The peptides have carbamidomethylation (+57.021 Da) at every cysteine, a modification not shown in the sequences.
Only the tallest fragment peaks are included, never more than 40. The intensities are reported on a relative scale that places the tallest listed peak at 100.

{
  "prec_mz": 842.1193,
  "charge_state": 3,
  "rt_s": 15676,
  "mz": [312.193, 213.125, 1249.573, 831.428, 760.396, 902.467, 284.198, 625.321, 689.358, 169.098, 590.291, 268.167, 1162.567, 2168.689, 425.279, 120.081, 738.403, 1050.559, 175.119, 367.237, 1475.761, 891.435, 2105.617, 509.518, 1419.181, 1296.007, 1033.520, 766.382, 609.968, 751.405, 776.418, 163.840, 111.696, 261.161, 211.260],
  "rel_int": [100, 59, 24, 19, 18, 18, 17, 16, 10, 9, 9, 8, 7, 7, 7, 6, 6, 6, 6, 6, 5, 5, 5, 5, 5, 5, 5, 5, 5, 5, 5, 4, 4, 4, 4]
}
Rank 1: [Acetyl]-AVVLPAVVEELLSEMAAAVQESAR [very high, 99%]
PTMs: acetylation on the N-terminus; Precursor mass error: +4.2 ppm; Bond coverage: 13 of 23; Protein's organism: Homo sapiens; Neutral mass: 2523.336 Da; Order not fixed by the main ion series: A1-V2, P5-E10, Q20-A23
Fragment assignments: 312.193: b3 | 213.125: b2 | 1249.573: y12 | 831.428: y8 | 760.396: y7 | 902.467: y9 | 284.198: a3 | 625.321: int. PAVVEE | 689.358: y6 | 169.098: int. PA | 590.291: y5 | 268.167: int. PAV | 1162.567: y11 | 425.279: b4 | 175.119: y1 | 367.237: int. PAVV | 1475.761: y14 | 1033.520: y10

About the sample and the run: The sample under study is from Homo sapiens. Experimental condition: material: cell line; strain: TYKNU. Enzyme: trypsin. Precursor fragmentation: HCD.